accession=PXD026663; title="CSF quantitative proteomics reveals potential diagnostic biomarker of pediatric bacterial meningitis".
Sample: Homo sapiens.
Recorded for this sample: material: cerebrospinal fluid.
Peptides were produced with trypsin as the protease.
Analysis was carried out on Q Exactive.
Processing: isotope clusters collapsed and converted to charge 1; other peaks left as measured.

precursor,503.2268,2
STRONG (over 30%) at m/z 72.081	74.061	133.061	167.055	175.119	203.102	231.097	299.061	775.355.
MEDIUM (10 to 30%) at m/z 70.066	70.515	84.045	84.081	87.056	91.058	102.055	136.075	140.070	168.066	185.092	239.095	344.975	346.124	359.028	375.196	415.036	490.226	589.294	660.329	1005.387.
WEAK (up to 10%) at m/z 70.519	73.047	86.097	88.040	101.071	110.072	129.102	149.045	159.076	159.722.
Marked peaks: y1 at 175.119, y3 at 375.196, y4 at 490.226, y5 at 589.294, y6 at 660.329, y7 at 775.355, b2 at 231.097, b3 at 346.124, a1 at 74.061, a2 at 203.102, Imm-V at 72.081, Imm-E-H2O at 84.045, Imm-D at 88.040, Imm-E at 102.055
Candidate: TEDAVDAER (prob. 99%)
Matched intensity: 48%; Bond coverage: 6 of 8; Protein match: Complement C3 (C3, P01024); Protein's organism: Homo sapiens; Precursor neutral mass: 1004.439 Da